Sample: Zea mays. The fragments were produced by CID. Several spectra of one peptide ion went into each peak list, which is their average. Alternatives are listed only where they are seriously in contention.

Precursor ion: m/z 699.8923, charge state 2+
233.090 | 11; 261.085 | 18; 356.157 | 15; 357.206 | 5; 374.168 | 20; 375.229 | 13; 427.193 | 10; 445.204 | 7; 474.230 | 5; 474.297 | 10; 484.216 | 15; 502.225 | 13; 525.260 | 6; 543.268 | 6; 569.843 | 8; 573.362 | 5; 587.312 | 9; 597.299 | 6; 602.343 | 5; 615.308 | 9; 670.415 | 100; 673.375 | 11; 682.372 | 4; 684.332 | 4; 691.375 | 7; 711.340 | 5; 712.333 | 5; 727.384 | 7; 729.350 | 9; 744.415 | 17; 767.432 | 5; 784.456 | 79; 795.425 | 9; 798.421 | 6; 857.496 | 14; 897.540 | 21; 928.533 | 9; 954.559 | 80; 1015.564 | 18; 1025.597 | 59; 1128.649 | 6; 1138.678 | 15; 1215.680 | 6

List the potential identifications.
EMLAGLNPVVISR (99%)

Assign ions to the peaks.
a2 233.09; b2 261.09; b3-H2O 356.16; b3 374.17; y3 375.23; b4-H2O 427.19; b4 445.20; a5 474.23; y4 474.30; b5-H2O 484.22; b5 502.23; y11++ 569.84; y5 573.36; a6 587.31; b6-H2O 597.30; b6 615.31; y6 670.42; precursor-NH3++ 691.38; b7-H2O 711.34; b7 729.35; y7-NH3 767.43; y7 784.46; y8 897.54; y9 954.56; y10 1025.60; y11 1138.68

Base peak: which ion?
The peak at m/z 670.415 is the ion y6, which here means the last 6 residues (PVVISR), charge 1+.

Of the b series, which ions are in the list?
b2, b3, b4, b5, b6 and b7.

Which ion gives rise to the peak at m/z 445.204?
m/z 445.204 is due to b4, that is, the first 4 residues (EMLA), charge 1+.